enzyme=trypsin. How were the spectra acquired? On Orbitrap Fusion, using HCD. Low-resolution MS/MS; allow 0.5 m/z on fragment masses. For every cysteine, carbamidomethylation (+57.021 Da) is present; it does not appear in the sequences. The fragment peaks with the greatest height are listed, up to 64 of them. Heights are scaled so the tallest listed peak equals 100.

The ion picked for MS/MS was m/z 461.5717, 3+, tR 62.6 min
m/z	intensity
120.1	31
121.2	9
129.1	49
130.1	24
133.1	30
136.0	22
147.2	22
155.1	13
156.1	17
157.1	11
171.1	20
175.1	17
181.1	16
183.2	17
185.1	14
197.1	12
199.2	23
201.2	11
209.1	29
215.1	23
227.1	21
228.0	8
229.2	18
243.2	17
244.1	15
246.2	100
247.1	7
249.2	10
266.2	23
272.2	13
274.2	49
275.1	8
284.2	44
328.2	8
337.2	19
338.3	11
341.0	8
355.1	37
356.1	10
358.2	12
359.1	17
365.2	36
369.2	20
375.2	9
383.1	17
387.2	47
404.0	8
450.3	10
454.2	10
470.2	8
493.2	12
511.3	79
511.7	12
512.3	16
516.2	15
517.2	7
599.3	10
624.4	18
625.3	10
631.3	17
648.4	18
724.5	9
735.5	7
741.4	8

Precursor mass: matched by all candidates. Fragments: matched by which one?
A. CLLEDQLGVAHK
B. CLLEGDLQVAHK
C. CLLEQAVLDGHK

A, peptide CLLEDQLGVAHK. How many b and y ions does each candidate match? 11 for A, 8 for B and 7 for C.

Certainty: secure, 99%
Annotation: a2 = 246.2; y5 = 511.3; y1-H2O = 129.1; b2 = 274.2; b3 = 387.2; y2 = 284.2; y3 = 355.1; a1 = 133.1; y2-H2O = 266.2; y1 = 147.2; b3-H2O = 369.2; y3-H2O = 337.2; y6 = 624.4; b5 = 631.3; b4 = 516.2; y6 13C = 625.3; y4 = 454.2; y3 13C = 356.1; b6-H2O = 741.4; y7-NH3 = 735.5